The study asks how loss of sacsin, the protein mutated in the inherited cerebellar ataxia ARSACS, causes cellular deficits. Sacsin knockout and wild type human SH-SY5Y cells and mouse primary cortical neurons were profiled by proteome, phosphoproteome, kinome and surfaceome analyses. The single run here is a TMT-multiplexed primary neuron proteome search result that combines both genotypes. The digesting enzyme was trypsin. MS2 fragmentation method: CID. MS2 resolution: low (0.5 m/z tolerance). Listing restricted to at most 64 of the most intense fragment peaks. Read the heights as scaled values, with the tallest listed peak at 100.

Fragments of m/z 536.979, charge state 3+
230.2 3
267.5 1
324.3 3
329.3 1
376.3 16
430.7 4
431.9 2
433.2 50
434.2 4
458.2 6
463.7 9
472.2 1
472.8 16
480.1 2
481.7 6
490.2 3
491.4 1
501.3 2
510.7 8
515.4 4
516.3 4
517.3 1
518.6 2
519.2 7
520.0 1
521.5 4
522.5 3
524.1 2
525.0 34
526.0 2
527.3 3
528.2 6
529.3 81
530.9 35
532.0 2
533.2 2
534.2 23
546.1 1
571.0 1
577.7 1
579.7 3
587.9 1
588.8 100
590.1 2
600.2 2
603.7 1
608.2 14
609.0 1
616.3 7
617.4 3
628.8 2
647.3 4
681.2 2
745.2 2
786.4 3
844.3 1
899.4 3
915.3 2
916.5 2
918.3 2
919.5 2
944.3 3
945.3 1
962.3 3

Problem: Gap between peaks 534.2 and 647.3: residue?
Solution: Delta = 113.1; match: leucine or isoleucine (L/I) (residue mass 113.1).

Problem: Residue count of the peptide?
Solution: 12 residues in total.

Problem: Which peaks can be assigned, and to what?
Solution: y1 at 376.3 | y2 at 433.2 | y3 at 534.2 | y4 at 647.3 | y4++ at 324.3 | b8 at 962.3 | b8++ at 481.7 | b10++ at 588.8 | y3-H2O at 516.3 | b8-H2O++ at 472.8 | b9-H2O++ at 529.3 | b11-H2O++ at 608.2 | precursor-H2O+++ at 530.9 | y2 isotope at 434.2 | y3-H2O isotope at 517.3

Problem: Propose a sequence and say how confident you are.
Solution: {"[TMT6plex]-EAGLSSSTITGK[TMT6plex]": 0.99}

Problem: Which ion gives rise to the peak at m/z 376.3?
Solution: The ion y1 gives the peak at m/z 376.3; it corresponds to the last residue (K), charge 1+.

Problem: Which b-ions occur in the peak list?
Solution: b8 and b10.